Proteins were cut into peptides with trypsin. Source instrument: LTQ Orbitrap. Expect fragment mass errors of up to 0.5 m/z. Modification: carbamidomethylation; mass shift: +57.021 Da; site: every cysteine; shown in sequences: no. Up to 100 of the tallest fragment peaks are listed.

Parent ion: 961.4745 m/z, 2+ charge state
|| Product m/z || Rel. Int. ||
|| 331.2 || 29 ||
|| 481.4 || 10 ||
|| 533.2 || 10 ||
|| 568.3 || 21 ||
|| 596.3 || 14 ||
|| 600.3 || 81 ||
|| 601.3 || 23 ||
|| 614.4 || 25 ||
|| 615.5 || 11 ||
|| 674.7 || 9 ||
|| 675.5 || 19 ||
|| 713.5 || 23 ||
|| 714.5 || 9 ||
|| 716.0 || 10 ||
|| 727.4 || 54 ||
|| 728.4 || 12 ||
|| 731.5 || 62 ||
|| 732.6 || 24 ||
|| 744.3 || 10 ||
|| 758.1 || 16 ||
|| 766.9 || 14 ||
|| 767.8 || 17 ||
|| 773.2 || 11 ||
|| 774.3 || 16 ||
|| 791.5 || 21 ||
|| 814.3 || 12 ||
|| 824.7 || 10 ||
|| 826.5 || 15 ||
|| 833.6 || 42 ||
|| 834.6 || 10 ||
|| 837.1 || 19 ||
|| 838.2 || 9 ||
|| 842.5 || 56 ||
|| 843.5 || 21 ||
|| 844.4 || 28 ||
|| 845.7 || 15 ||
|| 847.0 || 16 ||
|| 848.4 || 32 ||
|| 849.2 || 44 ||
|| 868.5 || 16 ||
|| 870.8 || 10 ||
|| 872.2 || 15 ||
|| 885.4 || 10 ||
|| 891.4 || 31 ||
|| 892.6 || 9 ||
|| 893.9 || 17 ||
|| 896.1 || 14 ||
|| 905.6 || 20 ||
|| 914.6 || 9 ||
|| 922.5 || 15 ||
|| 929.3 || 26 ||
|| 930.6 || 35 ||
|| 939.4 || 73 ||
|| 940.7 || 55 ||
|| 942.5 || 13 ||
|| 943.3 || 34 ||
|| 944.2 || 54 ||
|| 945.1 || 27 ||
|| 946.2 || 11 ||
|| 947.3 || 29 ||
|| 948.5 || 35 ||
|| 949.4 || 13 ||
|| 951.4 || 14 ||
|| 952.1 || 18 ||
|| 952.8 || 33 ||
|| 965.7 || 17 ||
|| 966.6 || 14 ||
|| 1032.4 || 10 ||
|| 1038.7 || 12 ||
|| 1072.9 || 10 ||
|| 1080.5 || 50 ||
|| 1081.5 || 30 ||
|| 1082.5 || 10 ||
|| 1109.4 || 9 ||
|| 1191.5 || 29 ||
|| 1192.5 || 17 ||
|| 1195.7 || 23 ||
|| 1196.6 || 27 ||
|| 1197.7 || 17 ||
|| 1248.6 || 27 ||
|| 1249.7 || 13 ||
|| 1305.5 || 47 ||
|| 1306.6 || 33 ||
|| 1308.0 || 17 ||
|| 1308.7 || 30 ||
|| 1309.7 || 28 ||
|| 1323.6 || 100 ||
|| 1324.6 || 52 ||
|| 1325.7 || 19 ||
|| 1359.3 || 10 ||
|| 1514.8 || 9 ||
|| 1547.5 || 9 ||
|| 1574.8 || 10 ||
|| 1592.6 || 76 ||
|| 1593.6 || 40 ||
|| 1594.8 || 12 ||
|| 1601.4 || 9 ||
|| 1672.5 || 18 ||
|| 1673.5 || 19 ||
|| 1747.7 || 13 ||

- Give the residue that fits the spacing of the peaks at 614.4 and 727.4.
  The spacing comes out at 113.0. That corresponds to leucine or isoleucine (L/I), residue mass 113.1.

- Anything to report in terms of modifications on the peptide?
  No, nothing to report.

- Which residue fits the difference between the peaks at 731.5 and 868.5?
  Difference 137.0, in line with histidine (H) (residue mass 137.1).

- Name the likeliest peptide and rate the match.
  ILYSHLDDPHGQEIER
Probability: 99%

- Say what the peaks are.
  b5-H2O (596.3), b5 (614.4), b5 13C (615.5), b6 (727.4), b6 13C (728.4), y6 (731.5), y6 13C (732.6), y13++ (766.9), b7 (842.5), b7 13C (843.5), y14++ (848.4), y7 (868.5), precursor-H2O++ (952.8), y8 (965.7), y9 (1080.5), y9 13C (1081.5), b10 (1191.5), b10 13C (1192.5), y10 (1195.7), b11 (1248.6), b11 13C (1249.7), y11 (1308.7), y11 13C (1309.7), y13-H2O (1514.8)

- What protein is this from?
  Aconitate hydratase, mitochondrial (LEL_01456, A0A168KMZ8, Akanthomyces lecanii), residues 76 to 91.

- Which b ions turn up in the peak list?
  b5, b6, b7, b10 and b11.